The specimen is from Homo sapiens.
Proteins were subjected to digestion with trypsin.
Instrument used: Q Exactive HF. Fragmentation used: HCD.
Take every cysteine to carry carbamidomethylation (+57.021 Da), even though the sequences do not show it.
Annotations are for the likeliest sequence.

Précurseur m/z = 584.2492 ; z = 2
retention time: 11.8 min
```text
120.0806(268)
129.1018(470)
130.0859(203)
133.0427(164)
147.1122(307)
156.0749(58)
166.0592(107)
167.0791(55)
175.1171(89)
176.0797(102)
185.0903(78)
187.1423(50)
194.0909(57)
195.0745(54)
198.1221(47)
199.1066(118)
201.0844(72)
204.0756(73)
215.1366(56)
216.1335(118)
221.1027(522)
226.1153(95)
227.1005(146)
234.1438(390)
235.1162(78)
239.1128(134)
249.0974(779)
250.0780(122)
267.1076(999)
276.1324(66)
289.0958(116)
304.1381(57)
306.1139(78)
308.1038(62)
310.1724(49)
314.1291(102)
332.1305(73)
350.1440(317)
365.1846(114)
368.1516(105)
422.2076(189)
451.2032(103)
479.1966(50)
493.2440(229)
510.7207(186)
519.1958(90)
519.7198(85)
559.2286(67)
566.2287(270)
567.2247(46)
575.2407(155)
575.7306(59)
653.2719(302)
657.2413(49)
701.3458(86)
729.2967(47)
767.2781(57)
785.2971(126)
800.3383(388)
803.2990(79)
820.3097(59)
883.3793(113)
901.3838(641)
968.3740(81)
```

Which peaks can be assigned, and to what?
y1 +K 147.1122, y2 +S 234.1438, y3 +M 365.1846, y4 +G 422.2076, y5 +A 493.2440, y6 +C 653.2719, y7 +F 800.3383, y8 +T 901.3838, y8^2 451.2032, y9^2 +H 519.7198, b2 +EH 267.1076, b3 +T 368.1516, b7 803.2990, y1-H2O 129.1018, y1-NH3 130.0859, y2-H2O 216.1335, y8-H2O 883.3793, y9-H2O^2 510.7207, b2-H2O 249.0974, b3-H2O 350.1440, b5-H2O 657.2413, b7-H2O 785.2971, a2 239.1128, prec-H2O^2 575.2407, prec-NH3^2 575.7306, internal-CAG 289.0958, internal-FC 308.1038, Imm-F 120.0806, Imm-C(cam) 133.0427

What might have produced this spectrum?
EHTFCAGMSK
Reliability: 0.99

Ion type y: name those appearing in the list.
y1, y2, y3, y4, y5, y6, y7, y8 and y9.

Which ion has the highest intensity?
The ion at m/z 267.1076 is b2, corresponding to the first 2 residues (EH), charge 1+.

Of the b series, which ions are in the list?
b2, b3 and b7.

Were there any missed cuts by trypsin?
None.